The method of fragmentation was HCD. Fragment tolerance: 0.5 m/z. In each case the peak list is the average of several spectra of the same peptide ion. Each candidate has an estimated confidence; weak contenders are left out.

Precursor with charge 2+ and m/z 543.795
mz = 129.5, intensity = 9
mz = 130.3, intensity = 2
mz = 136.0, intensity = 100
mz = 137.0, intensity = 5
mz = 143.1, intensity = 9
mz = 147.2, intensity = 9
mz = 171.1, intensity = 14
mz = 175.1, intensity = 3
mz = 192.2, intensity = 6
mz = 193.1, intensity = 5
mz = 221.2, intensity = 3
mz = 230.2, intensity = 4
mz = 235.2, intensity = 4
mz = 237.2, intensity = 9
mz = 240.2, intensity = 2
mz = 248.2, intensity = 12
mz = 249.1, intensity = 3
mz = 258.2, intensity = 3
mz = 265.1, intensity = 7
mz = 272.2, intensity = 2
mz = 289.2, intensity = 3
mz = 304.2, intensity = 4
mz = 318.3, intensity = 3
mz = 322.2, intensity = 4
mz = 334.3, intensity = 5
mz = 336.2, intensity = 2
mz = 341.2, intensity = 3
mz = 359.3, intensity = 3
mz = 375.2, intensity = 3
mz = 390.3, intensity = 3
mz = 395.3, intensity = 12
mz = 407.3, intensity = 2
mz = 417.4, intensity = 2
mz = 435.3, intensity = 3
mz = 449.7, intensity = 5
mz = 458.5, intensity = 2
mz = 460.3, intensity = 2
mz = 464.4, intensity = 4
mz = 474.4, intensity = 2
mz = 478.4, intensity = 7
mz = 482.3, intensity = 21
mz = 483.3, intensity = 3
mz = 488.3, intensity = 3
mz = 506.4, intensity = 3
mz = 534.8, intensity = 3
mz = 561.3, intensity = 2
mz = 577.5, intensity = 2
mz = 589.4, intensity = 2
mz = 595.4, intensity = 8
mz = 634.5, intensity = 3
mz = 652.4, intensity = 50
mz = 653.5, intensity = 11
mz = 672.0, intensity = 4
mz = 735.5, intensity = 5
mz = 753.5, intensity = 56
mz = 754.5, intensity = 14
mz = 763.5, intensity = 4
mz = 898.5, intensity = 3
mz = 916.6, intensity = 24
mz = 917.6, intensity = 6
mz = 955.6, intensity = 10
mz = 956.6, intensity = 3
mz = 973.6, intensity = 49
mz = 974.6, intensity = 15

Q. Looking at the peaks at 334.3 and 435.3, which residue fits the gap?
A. The interval measures 101.0 and matches threonine (T), residue mass 101.0.

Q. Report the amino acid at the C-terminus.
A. That is lysine (K).

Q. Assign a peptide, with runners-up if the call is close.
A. LGYTGLSFTK [high, 99%]

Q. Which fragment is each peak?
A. 136.0 is immonium Y, 143.1 is a2, 147.2 is y1, 171.1 is b2, 230.2 is y2-H2O, 248.2 is y2, 334.3 is b3, 395.3 is y3, 407.3 is a4, 417.4 is b4-H2O, 435.3 is b4, 474.4 is b5-H2O, 482.3 is y4, 483.3 is y4 13C, 595.4 is y5, 634.5 is y6-H2O, 652.4 is y6, 653.5 is y6 13C, 735.5 is y7-H2O, 753.5 is y7, 754.5 is y7 13C, 898.5 is y8-H2O, 916.6 is y8, 917.6 is y8 13C, 955.6 is y9-H2O, 973.6 is y9, 974.6 is y9 13C